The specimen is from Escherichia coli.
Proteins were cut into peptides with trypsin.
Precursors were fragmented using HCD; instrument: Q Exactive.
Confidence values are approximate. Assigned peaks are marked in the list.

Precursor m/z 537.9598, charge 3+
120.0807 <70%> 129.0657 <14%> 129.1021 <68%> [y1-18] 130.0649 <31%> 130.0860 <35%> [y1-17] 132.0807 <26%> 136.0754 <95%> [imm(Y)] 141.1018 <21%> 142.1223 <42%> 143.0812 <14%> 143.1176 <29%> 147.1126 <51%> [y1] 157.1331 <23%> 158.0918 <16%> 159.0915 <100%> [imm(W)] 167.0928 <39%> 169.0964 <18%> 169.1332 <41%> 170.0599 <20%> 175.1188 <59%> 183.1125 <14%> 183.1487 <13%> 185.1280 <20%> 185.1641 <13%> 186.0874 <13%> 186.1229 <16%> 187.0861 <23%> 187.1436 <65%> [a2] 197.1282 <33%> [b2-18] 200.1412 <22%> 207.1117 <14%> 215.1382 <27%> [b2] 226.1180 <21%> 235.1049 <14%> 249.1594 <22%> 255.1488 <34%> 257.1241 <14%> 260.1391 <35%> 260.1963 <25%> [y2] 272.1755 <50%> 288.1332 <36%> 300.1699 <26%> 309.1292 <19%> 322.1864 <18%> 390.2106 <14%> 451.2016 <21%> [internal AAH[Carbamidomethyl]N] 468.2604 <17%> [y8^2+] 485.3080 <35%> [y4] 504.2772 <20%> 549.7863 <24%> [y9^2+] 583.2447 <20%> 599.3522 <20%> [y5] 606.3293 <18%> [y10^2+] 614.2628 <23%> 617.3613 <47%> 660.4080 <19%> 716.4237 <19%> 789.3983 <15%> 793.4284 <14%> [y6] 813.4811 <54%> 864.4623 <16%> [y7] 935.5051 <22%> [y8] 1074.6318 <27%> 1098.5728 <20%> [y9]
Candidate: ITWLYAAH[Carbamidomethyl]NPQLK - 90%
Modified residues: carbamidomethylation on H8 | Mass error: +0.4 ppm | Explained intensity: 38% | Cleavages seen: 10 of 12 | Species: Escherichia coli | Neutral mass: 1610.858 Da | Order taken from the database: I1-T2, P10-Q11